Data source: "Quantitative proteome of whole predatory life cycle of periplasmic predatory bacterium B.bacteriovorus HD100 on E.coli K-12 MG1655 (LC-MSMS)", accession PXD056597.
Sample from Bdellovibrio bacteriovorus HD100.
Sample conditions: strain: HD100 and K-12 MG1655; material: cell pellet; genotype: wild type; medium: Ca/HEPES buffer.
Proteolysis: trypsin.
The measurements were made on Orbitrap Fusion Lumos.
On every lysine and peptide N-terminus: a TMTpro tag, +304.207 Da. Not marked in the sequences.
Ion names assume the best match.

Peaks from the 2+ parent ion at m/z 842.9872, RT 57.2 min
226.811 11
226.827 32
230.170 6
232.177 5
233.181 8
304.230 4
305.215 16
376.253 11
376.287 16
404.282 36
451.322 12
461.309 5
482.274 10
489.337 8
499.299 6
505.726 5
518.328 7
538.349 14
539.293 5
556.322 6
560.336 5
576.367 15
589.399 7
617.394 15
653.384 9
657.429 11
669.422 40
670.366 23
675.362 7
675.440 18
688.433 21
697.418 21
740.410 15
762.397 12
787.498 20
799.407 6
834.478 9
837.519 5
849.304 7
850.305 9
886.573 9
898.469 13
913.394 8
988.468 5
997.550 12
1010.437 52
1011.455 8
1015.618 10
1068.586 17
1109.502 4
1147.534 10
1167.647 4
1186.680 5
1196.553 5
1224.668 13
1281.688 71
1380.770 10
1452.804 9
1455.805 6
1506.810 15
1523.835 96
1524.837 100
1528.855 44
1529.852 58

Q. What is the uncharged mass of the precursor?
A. The neutral mass is 1683.960 Da, from (m/z − 1.00728) × 2.

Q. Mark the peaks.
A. y4 at 499.299; y5 +G at 556.322; y6 +N at 670.366; y7 +E at 799.407; y8 +V at 898.469; y9 +V at 997.550; y10 +A at 1068.586; y11 +V at 1167.647; y12 +G at 1224.668; y13 +G at 1281.688; b1 +V at 404.282; b2 +G at 461.309; b3 +G at 518.328; b4 +V at 617.394; b5 +A at 688.433; b6 +V at 787.498; b7 +V at 886.573; b8 +E at 1015.618; b10 +NG at 1186.680; y4-NH3 at 482.274; y5-NH3 at 539.293; a1 at 376.287; a4 at 589.399; precursor-NH3++ at 834.478; tag ion at 305.215

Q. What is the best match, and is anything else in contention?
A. VGGVAVVENGPQVR (prob. 99%)